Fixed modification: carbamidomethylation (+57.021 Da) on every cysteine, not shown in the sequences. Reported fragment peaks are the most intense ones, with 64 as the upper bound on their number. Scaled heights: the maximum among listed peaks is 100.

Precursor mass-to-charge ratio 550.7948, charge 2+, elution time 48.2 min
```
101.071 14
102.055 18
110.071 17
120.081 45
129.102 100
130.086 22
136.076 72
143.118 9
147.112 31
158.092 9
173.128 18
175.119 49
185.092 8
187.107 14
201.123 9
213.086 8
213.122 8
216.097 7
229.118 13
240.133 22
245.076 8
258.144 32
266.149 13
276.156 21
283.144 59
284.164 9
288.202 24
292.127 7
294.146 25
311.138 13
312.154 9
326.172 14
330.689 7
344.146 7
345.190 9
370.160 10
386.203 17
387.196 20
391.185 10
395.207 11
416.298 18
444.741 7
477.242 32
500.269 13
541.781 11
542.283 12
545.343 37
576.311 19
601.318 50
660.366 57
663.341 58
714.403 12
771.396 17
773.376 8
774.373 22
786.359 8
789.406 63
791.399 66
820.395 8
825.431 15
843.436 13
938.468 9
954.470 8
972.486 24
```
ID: KEELPLDEK
Probability correct: 0.99
Modified residues: none
Formula: C48H81N11O18
Calculated mass: 1099.5761 Da
Mass error: -1.0 ppm
Intensity explained: 31%
Backbone bonds with an ion: 7 of 8
Precursor neutral mass: 1099.575 Da
Order not fixed by the main ion series: P5-L6
Fragment ions:
129.102  y1-H2O
601.318  y5
258.144  b2
147.112  y1
972.486  y8
240.133  b2-H2O
130.086  y1-NH3
276.156  y2
102.055  immonium E
825.431  b7
326.172  int. PLD
843.436  y7
500.269  b4
542.283  precursor-NH3^2
714.403  y6
541.781  precursor-H2O^2
391.185  y3
370.160  b3-NH3
954.470  b8
Likely interfering peptide: YFQSVTSNR [z=2] - y1 175.119, b2 311.138, y4 477.242, y5 576.311, y6 663.341, y7 791.399, y8 938.468

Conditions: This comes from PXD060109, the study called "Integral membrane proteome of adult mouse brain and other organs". Species: Mus musculus. Conditions of this sample: genotype: wild type; material: intestine; extract: integral membrane fraction (carbonate-extracted); time: adult. Digestion protease: trypsin.